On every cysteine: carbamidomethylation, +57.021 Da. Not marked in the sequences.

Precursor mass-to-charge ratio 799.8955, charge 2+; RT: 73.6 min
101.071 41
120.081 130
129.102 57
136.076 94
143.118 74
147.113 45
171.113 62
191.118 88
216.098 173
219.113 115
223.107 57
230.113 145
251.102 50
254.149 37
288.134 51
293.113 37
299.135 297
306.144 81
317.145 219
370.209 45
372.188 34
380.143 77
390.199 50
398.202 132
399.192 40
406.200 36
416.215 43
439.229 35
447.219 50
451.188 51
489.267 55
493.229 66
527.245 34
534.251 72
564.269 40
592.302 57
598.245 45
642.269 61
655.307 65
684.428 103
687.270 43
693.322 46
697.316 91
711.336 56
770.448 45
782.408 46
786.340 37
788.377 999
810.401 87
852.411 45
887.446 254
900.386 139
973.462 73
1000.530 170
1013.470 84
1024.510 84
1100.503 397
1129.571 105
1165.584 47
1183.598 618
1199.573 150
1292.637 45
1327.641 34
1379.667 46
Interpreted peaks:
| m/z | ion |
|---|---|
| 101.07 | immonium Q |
| 136.08 | immonium Y |
| 143.12 | a2 |
| 171.11 | b2 |
| 254.15 | b3-H2O |
| 439.23 | y3 |
| 655.31 | y5 |
| 786.34 | y6 |
| 900.39 | y7 |
| 1013.47 | y8 |
| 1100.50 | y9 |
| 1199.57 | y10 |
| 1327.64 | y11 |
Call: GITQVSINMTDYTR 99%
Elemental formula: C67H111N19O24S
Calculated mass: 1597.7770 Da
Matched intensity: 18%
Bond coverage: 9 of 13
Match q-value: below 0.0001
Neutral mass: 1597.776 Da
Looks chimeric with: FASYELVPSDVQDK, 2+, precursor 799.39. Ions: y1 147.11, b2 219.11, b3 306.14, y3 390.20, y4 489.27, b6 711.34, y7 788.38, b7 810.40, y8 887.45, y9 1000.53, y10 1129.57, y11 1292.64, y12 1379.67

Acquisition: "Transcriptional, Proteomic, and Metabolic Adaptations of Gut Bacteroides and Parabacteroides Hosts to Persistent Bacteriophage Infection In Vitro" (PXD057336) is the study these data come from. The digesting enzyme was trypsin. The measurements used Orbitrap Exploris 480 as the mass spectrometer and HCD for fragmentation.